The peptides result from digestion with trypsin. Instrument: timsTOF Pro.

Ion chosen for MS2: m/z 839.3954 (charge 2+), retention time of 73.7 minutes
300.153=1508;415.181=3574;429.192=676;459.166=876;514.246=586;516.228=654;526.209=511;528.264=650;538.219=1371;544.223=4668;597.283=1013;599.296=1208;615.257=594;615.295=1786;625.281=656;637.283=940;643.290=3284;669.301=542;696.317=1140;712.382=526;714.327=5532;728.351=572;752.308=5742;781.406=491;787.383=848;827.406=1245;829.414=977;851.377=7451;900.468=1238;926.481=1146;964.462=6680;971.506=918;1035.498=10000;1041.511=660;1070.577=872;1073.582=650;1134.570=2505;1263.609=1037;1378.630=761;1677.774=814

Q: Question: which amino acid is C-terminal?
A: Residue: lysine (K).

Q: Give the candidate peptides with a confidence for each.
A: DLADEVALVDVM[Oxidation]EDK
Chance of being right: 0.99
Also possible: none found

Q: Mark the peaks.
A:
538.22 y(4)+
637.28 y(5)+
752.31 y(6)+
851.38 y(7)+
964.46 y(8)+
1035.50 y(9)+
1134.57 y(10)+
1263.61 y(11)+
1378.63 y(12)+
300.15 b(3)+
415.18 b(4)+
544.22 b(5)+
643.29 b(6)+
714.33 b(7)+
827.41 b(8)+
926.48 b(9)+
1041.51 b(10)+
787.38 y(7)-CH4SO+
900.47 y(8)-CH4SO+
971.51 y(9)-CH4SO+
526.21 b(5)-H2O+
625.28 b(6)-H2O+
696.32 b(7)-H2O+
516.23 a(5)+
615.30 a(6)+
1677.77 parent+